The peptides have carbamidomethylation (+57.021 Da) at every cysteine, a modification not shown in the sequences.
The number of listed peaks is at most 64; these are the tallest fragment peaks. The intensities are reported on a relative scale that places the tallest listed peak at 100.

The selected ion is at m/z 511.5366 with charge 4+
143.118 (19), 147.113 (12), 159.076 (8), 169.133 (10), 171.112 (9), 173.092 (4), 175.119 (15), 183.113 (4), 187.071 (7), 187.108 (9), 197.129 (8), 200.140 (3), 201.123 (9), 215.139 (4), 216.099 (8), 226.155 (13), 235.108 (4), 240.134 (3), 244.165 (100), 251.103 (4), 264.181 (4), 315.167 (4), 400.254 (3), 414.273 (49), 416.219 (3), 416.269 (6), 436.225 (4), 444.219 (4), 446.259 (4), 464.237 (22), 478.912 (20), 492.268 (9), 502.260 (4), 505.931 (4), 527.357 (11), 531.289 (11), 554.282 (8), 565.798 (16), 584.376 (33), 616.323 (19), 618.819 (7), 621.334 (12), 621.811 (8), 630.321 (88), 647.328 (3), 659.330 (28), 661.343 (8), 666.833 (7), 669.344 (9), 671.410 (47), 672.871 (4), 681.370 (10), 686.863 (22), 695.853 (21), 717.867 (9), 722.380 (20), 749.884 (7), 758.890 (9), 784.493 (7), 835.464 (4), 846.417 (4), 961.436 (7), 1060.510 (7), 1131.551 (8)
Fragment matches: {"y(1) +K": 147.113, "y(2) +P": 244.165, "y(4) +GL": 414.273, "y(5) +I": 527.357, "y(5)^2": 264.181, "y(6) +G": 584.376, "y(7) +S": 671.410, "y(8) +L": 784.493, "b(2) +KA": 200.140, "b(9)^2": 492.268, "b(10)^2 +F": 565.798, "b(11)^2 +E": 630.321, "b(12)^2 +L": 686.863, "b(14)^2 +SG": 758.890, "y(2)-H2O": 226.155, "b(2)-NH3": 183.113, "b(11)-NH3^2": 621.811, "b(14)-H2O^2": 749.884, "internal AV-CO": 143.118, "internal AV": 171.112, "internal LS": 201.123, "internal SGIG": 315.167}
Candidate: KAVDNALRDFELSGIGLPK
Assignment confidence: very strong
Alternative assignments: none in contention
Modifications: none
Formula: C91H151N25O28
Intensity explained: 57%
Bond coverage: 10 of 18
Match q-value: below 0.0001
Protein: Oligopeptidase A (prlC, P27298)
Measured neutral mass: 2042.117 Da
Residues whose order the peaks leave open: K1-A2, V3-D9, G16-L17

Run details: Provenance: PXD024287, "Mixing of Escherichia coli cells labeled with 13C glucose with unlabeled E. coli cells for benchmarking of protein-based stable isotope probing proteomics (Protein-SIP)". Sample from Escherichia coli. Recorded for this sample: strain: K-12; material: cell pellet; medium: M9 minimal medium with glucose. Proteins were digested with trypsin. Which instrument and fragmentation? Q Exactive Plus and HCD.